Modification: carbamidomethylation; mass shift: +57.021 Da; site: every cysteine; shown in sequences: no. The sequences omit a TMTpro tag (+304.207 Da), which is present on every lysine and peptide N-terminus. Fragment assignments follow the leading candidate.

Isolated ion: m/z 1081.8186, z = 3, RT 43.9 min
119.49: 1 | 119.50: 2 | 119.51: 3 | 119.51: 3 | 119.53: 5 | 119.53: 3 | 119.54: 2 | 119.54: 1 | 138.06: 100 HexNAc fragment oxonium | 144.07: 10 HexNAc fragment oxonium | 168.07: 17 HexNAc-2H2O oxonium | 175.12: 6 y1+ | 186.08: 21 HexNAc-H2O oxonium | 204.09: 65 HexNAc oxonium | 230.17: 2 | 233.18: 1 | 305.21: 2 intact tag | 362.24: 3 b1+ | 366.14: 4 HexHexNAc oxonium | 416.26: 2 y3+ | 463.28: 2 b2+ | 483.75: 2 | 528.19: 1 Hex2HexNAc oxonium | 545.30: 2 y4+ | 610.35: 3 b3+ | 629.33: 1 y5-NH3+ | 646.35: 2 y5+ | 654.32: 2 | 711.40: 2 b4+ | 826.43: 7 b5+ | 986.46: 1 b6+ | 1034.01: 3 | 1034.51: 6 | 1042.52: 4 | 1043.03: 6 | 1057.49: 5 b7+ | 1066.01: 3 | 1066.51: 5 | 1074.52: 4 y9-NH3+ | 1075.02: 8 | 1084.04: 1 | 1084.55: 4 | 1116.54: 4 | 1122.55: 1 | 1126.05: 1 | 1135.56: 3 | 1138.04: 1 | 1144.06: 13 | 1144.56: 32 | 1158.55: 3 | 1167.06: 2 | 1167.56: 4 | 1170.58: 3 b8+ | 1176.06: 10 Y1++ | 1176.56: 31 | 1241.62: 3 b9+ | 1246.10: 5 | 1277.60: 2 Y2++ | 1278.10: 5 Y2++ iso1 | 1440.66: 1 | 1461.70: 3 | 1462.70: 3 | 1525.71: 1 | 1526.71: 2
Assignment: GTFTDCALAN(HexNAc3Hex3)M(ox)TEQIR
Certainty: probable
Modifications: an N-glycan of composition HexNAc3Hex3 on N10 and oxidation on M11
Calculated mass: 3242.4278 Da
Intensity explained: 61%
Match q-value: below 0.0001
From protein: Collagen alpha-2(VI) chain (COL6A2, P12110)
Position in protein: 131-146
Species: Homo sapiens
Residues whose order the peaks leave open: N10-M11, Q14-I15

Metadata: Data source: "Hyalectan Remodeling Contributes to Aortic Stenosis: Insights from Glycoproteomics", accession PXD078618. This sample is of Homo sapiens origin. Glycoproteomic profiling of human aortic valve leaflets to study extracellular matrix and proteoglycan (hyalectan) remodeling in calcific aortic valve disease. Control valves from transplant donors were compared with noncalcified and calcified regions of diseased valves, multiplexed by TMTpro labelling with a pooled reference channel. Experimental condition: material: aortic valve leaflet; extract: guanidine HCl extract, glycopeptide enriched (HILIC-Z); multiplexed groups: control valve, noncalcified and calcified regions of diseased valve, pooled reference. Proteins were digested with trypsin. These are HCD spectra acquired on Orbitrap Ascend.